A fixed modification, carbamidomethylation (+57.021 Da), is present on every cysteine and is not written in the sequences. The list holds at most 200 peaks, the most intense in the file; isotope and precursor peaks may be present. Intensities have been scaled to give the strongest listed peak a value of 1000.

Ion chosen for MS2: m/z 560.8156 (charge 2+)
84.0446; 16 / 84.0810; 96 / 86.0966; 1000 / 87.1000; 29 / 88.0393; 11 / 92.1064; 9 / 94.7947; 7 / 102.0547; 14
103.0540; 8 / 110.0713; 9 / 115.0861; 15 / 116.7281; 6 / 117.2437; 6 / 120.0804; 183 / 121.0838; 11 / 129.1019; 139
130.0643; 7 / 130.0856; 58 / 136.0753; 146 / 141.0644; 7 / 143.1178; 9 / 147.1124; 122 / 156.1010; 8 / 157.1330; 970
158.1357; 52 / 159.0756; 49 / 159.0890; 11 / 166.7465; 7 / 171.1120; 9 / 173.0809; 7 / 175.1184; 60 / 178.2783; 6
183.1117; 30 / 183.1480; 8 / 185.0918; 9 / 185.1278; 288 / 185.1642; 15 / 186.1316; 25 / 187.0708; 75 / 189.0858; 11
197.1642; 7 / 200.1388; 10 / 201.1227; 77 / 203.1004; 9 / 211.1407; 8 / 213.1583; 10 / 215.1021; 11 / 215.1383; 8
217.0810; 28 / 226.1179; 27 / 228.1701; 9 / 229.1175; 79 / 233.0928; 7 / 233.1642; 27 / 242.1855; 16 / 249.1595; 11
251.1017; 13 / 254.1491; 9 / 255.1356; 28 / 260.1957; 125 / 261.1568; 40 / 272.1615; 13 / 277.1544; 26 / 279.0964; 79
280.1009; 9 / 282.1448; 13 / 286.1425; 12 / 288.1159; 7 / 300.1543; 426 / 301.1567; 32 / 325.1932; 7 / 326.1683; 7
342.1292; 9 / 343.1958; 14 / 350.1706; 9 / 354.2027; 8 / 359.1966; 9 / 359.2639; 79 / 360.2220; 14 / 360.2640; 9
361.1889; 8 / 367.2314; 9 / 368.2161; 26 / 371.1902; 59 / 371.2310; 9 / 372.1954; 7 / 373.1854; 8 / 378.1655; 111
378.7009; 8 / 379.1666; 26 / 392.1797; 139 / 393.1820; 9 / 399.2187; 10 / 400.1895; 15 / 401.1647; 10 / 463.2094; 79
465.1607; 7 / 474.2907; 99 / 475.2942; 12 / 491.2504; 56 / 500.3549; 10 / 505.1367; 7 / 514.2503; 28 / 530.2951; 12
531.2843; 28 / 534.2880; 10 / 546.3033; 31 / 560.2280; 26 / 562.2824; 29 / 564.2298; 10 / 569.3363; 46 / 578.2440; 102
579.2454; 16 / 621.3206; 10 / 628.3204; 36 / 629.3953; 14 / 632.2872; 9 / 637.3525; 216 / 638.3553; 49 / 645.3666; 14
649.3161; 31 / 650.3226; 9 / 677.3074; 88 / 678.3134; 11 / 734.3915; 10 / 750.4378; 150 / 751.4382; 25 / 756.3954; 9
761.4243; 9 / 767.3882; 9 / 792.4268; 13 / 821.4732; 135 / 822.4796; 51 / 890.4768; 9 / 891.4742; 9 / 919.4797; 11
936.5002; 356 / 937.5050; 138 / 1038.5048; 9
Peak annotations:
ion	m/z
y1 +K	147.11
y2 +I	260.20
y3 +V	359.26
y4 +D	474.29
y5 +Y	637.35
y6 +L	750.44
y7 +A	821.47
y8 +D	936.50
b2 +AL	185.13
b3 +D	300.15
b4 +A	371.19
y1-H2O	129.10
y1-NH3	130.09
y2-H2O	242.19
y8-NH3	919.48
b3-H2O	282.14
a2	157.13
a3	272.16
a4	343.20
internal DA-CO	159.08
internal VI-CO	185.16
internal DA	187.07
internal LD-CO	201.12
internal VI	213.16
internal DV	215.10
internal LD	229.12
internal LY-CO	249.16
internal YD-CO	251.10
internal LY	277.15
internal YD	279.10
internal YDV	378.17
internal LYD	392.18
internal LYDV	491.25
imm K-NH3	84.08
imm L/I	86.10
imm D	88.04
imm Y	136.08
imm L/I+i	87.10
a2+i	158.14
b2+i	186.13
internal YD+i	280.10
b3+i	301.16
y3+i	360.26
b4+i	372.20
internal YDV+i	379.17
internal LYD+i	393.18
y4+i	475.29
y5+i	638.36
y6+i	751.44
y7+i	822.48
y8+i	937.51
Call: ALDALYDVIK [0.99]
Molecular formula: C52H85N11O16
Precursor error: -0.8 ppm
Backbone bonds with an ion: 8 of 9
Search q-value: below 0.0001
Stretches of unproven order: A1-L2

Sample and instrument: organism=Mytilus edulis. Sample conditions: material: digestive gland mitochondria; extract: phosphoprotein enrichment; treatment: hypoxia-reoxygenation (10 min anoxia, 15 min reoxygenation). Protease for the digest: trypsin. Run on Q Exactive.